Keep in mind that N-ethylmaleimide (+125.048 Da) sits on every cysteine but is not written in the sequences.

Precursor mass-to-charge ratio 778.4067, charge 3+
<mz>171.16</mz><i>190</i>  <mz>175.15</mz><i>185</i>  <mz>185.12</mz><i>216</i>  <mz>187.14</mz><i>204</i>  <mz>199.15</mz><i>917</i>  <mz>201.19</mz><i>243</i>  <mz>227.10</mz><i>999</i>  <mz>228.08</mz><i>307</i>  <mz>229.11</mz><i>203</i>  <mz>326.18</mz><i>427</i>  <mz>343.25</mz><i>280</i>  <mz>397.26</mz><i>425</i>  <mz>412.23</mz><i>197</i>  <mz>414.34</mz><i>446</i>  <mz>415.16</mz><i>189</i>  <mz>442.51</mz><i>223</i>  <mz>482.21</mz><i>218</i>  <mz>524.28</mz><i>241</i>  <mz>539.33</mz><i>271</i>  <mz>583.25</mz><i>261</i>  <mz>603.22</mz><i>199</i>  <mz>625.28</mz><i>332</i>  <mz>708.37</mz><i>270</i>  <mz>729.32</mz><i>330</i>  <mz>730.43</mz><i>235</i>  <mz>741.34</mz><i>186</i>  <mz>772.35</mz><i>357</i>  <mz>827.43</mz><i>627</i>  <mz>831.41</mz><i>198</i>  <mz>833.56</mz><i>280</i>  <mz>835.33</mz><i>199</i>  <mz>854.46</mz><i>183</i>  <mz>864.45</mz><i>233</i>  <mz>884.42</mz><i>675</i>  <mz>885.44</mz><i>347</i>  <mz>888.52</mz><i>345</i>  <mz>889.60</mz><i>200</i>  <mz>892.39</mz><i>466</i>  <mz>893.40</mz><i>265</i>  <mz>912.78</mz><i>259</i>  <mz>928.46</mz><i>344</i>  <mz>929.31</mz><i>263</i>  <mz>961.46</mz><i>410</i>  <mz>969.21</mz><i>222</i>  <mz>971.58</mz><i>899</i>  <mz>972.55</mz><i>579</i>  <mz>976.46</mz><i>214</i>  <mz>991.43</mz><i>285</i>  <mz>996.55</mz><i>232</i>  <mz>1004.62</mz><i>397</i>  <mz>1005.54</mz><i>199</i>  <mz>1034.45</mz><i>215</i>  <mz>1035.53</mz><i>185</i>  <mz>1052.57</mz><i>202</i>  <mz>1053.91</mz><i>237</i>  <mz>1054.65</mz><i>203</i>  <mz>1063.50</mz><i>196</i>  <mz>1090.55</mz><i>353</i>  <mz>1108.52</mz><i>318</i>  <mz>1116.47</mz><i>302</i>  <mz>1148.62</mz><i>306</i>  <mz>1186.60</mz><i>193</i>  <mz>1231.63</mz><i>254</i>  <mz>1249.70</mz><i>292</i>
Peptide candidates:
1. (ac)-ALVAIGTHDLDTLSGPFTYTAK (fair, 80%)
Neutral mass: 2332.198 Da
Ions assigned: a2 199.15, y2-17 201.19, b2 227.10, b3 326.18, b4 397.26, y7^2+ 414.34, y4 482.21, a6 539.33, y5 583.25, b12^2+ 625.28, y6 730.43, prec-18^3+ 772.35, y7 827.43, y15^2+ 833.56, y8 884.42, y8 isotope 885.44, y17^2+ 912.78, y18^2+ 969.21, y9 971.58, y9 isotope 972.55, y19^2+ 1004.62, y20^2+ 1053.91, b11 1148.62, b12-18 1231.63, b12 1249.70

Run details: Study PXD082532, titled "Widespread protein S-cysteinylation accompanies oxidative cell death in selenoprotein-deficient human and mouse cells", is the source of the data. The study covers Homo sapiens and Mus musculus. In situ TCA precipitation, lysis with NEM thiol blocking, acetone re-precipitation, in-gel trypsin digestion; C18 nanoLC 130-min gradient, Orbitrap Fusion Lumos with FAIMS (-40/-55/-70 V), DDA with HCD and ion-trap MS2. Conditions of this sample: extract: in-gel tryptic digest. Proteolysis: trypsin. Spectra from Orbitrap Fusion Lumos, fragmentation method HCD. Fragment tolerance: 0.5 m/z.